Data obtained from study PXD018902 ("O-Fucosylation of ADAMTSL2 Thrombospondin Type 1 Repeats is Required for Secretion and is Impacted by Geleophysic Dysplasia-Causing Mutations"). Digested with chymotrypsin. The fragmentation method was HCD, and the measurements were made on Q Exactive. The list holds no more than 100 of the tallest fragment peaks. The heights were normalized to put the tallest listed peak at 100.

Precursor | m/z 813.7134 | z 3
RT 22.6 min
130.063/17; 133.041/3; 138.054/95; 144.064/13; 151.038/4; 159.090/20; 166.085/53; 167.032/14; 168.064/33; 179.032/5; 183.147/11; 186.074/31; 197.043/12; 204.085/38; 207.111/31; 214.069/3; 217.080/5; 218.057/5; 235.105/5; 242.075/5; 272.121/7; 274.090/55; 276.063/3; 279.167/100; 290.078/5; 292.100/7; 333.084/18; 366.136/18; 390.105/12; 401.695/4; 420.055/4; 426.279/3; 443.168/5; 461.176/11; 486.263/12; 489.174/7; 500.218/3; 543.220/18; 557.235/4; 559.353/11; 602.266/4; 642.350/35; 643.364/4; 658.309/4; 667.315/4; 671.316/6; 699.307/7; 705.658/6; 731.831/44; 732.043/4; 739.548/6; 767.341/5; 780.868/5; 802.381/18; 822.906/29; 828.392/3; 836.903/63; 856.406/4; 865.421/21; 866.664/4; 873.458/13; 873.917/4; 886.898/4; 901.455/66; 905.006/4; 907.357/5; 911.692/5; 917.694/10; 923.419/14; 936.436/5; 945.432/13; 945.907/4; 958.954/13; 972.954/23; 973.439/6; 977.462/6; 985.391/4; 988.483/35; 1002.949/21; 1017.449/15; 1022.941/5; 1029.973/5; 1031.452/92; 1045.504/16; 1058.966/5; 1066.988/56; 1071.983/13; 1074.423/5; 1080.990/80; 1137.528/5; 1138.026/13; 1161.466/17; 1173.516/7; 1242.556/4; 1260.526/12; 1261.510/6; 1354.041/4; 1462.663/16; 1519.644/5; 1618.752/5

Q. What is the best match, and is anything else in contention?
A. TDLRGVC(+57.02)VSGKC(+57.02)EPIGC(+57.02)DGVLF, 99%

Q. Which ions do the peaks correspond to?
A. 166.085 y1, 279.167 y2, 767.341 y7, 977.462 y9, 217.080 b2, 486.263 b4, 642.350 b6, 802.381 b7, 401.695 b7++, 901.455 b8, 988.483 b9, 1045.504 b10, 667.315 b12++, 1462.663 b13, 731.831 b13++, 836.903 b15++, 865.421 b16++, 945.432 b17++, 1002.949 b18++, 1031.452 b19++, 1080.990 b20++, 1137.528 b21++, 658.309 b12-H2O++, 828.392 b15-NH3++, 856.406 b16-H2O++, 936.436 b17-H2O++, 1022.941 b19-NH3++, 1071.983 b20-H2O++, 873.458 a8, 218.057 GC(+57.02) internal, 272.121 DGV internal, 276.063 C(+57.02)D internal, 290.078 C(+57.02)E internal, 333.084 GC(+57.02)D internal, 390.105 GC(+57.02)DG internal, 426.279 LRGV internal, 543.220 PIGC(+57.02)D internal, 133.041 C(cam) immonium

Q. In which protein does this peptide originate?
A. ADAMTS-like protein 2 (Adamtsl2, Q7TSK7), residues 174 to 195.